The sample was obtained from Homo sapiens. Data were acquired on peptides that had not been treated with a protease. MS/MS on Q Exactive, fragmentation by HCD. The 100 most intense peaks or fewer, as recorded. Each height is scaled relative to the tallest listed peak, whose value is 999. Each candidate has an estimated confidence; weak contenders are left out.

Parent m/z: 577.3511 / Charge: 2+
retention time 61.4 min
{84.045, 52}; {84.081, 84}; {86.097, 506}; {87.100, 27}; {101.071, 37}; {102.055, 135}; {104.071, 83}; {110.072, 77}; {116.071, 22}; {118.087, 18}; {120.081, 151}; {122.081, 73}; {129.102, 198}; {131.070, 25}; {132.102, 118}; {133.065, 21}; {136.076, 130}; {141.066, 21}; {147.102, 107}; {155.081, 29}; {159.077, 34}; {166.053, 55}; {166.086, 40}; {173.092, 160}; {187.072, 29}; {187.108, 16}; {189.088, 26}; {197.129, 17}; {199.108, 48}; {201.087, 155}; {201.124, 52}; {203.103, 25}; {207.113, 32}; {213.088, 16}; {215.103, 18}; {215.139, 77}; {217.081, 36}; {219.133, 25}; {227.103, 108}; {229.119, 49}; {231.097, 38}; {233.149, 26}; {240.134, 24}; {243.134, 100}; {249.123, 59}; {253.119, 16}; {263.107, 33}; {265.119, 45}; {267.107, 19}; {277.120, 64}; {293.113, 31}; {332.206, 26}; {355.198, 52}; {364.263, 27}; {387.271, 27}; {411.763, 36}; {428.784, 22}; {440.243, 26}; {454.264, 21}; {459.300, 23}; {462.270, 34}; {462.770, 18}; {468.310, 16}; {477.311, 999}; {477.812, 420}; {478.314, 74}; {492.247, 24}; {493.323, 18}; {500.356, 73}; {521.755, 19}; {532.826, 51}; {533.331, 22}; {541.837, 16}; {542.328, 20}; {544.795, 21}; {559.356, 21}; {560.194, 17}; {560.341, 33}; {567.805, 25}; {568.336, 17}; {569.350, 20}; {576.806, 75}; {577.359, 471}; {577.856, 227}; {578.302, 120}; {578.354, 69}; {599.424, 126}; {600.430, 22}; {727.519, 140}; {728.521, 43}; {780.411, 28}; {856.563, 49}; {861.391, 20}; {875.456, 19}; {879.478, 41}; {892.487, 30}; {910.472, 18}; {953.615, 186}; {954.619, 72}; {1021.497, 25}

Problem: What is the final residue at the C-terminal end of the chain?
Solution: Leucine or isoleucine [L/I].

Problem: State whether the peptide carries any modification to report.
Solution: No, there is none to report.

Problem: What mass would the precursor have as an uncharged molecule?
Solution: With 1.00728 as the proton mass, (m/z − 1.00728) × 2 = 1152.688 Da.

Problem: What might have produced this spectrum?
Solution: AEPEKVLRVL 99%

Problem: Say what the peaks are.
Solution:
- 477.31: y8++
- 86.10: immonium L/I
- 477.81: y8++ isotope
- 953.62: y8
- 173.09: a2
- 201.09: b2
- 727.52: y6
- 102.06: immonium E
- 599.42: y5
- 132.10: y1
- 227.10: int EP
- 84.08: immonium K-NH3
- 478.31: y8++ 2nd isotope
- 500.36: y4
- 954.62: y8 isotope
- 355.20: int PEK
- 84.05: immonium E-H2O
- 532.83: y9-H2O++
- 856.56: y7
- 199.11: int EP-CO
- 728.52: y6 isotope
- 462.27: b8++
- 387.27: y3
- 87.10: immonium L/I isotope
- 364.26: y6++
- 428.78: y7++
- 600.43: y5 isotope
- 533.33: y9-H2O++ isotope
- 454.26: int PEKV
- 462.77: b8++ isotope
- 541.84: y9++
- 468.31: y8-H2O++

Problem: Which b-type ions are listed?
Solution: b2 and b8.

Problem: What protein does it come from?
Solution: Filamin-A-interacting protein 1 (FILIP1, Q7Z7B0), residues 118 to 127.

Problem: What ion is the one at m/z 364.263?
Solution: m/z 364.263 is y6++: the last 6 residues (KVLRVL), charge 2+.

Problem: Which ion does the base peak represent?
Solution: m/z 477.311 is assigned as y8++, that is, the last 8 residues (PEKVLRVL), charge 2+.